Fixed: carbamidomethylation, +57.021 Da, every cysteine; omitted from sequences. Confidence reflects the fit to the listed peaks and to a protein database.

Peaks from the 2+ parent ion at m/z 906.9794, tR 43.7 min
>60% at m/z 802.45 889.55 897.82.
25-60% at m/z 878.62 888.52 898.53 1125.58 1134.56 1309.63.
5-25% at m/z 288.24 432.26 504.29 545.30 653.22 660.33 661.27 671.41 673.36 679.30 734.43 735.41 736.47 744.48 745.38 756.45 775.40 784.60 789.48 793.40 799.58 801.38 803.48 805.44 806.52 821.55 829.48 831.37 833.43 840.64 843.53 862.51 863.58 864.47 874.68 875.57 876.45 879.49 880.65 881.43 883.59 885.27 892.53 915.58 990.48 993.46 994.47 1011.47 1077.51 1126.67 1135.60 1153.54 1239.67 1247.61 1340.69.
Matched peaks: 432.26: y3 +QER | 545.30: y4 +I | 745.38: y6 +SL | 802.45: y7 +G | 915.58: y8 +I | 1125.58: y10 +PL | 1239.67: y11 +N | 1340.69: y12 +T | 735.41: y13^2 +E | 799.58: y15^2 +AG | 1011.47: b10 | 993.46: b10-H2O | 994.47: b10-NH3 | 660.33: a7 | 897.82: precursor-H2O^2 | 803.48: y7 M+1 | 1126.67: y10 M+1
Peptide: QSAGETNPLIGSLIQER, probability 0.99
Mods: none
Monoisotopic mass: 1811.9377 Da
Error: +3.6 ppm
Intensity explained: 37%
Bonds covered: 10 of 16
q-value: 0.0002
Measured neutral mass: 1811.944 Da
Peptide ends: one end was not made by the enzyme
Order taken from the database: Q1-S2, A3-G4, P8-L9, S12-L13, Q15-R17

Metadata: Sample details: run type: standard; material: synthetic tryptic peptide pool. Mass spectrometer Orbitrap Fusion ETD, fragmentation CID. Fragment m/z values are accurate only to about 0.5. Sample: chemically synthesised peptides.